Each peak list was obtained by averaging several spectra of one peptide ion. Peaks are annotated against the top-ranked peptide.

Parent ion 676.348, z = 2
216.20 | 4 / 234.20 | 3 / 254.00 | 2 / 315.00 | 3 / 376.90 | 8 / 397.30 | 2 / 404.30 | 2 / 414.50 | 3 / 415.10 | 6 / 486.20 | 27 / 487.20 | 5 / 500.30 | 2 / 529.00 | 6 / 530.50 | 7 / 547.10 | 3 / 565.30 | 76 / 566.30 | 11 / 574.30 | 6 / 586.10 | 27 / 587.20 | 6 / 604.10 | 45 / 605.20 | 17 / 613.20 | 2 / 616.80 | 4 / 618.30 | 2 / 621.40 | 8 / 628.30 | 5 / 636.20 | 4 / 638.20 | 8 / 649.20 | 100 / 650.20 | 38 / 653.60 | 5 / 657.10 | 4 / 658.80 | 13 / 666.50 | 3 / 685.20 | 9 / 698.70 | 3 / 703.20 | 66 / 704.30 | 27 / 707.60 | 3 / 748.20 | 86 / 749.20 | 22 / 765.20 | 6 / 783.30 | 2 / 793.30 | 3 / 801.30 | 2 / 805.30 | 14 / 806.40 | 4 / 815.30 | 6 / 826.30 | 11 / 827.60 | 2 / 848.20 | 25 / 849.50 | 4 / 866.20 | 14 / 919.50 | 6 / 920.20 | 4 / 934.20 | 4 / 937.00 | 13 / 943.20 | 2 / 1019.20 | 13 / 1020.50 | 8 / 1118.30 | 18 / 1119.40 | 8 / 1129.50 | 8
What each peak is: {"547.10": "y6", "604.10": "y7 +G", "703.20": "y8 +V", "866.20": "y9 +Y", "937.00": "y10 +A", "415.10": "b4", "486.20": "b5 +A", "649.20": "b6 +Y", "748.20": "b7 +V", "805.30": "b8 +G", "920.20": "b9 +D", "1019.20": "b10 +V", "1118.30": "b11 +V", "315.00": "y4-H2O", "529.00": "y6-H2O", "586.10": "y7-H2O", "685.20": "y8-H2O", "848.20": "y9-H2O", "1129.50": "y12-H2O", "487.20": "b5 iso1", "587.20": "y7-H2O iso1", "605.20": "y7 iso1", "650.20": "b6 iso1", "704.30": "y8 iso1", "749.20": "b7 iso1", "806.40": "b8 iso1", "1119.40": "b11 iso1"}
Top hit: GFPLAYVGDVVGTG - almost certain, 99%
Cleavages seen: 8 of 13
Residues the ladder does not order: G1-L4, G12-G14

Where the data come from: organism=Escherichia coli. The data were collected using CID fragmentation. Fragment tolerance: 0.5 m/z.